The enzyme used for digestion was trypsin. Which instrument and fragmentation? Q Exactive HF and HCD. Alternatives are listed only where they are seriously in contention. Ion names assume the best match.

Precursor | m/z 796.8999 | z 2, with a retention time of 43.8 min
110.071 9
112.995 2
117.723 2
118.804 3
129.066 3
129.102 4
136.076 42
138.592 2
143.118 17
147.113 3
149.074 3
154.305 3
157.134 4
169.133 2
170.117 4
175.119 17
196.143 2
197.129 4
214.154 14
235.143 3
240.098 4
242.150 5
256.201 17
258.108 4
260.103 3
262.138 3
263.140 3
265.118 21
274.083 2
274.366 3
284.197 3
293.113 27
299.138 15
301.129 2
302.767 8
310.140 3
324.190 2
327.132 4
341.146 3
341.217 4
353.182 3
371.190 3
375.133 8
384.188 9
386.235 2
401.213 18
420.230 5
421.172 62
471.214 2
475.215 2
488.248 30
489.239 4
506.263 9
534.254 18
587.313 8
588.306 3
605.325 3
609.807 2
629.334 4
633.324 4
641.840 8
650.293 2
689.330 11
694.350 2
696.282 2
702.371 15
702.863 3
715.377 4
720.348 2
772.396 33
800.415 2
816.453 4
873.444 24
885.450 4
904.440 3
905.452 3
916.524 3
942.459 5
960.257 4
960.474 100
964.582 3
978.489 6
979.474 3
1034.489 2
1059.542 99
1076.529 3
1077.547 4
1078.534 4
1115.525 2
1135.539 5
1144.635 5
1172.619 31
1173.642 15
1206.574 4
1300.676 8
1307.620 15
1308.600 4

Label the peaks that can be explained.
175.119 → y1 +R
401.213 → y3 +PE
488.248 → y4 +S
587.313 → y5 +V
715.377 → y6 +Q
772.396 → y7 +G
873.444 → y8 +T
960.474 → y9 +S
1059.542 → y10 +V
1172.619 → y11 +I
1300.676 → y12 +Q
293.113 → b2 +YE
421.172 → b3 +Q
534.254 → b4 +I
633.324 → b5 +V
720.348 → b6 +S
384.188 → y3-NH3
471.214 → y4-NH3
942.459 → y9-H2O
641.840 → y12-H2O(2+)
265.118 → a2
506.263 → a4
605.325 → a5
214.154 → internal-QI-CO
240.098 → internal-EQ-H2O
242.150 → internal-QI
258.108 → internal-EQ
341.217 → internal-QIV
353.182 → internal-EQI-H2O
371.190 → internal-EQI
136.076 → Imm-Y

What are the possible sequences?
YEQIVSTGQVSPER [confident, 99%]

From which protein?
Methionine aminopeptidase (CG5188-RA, H1UUC3), residues 38 to 51 (other genes whose proteins hold it: 2).

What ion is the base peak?
The annotation at m/z 960.474 is y9, which stands for the last 9 residues (STGQVSPER), charge 1+.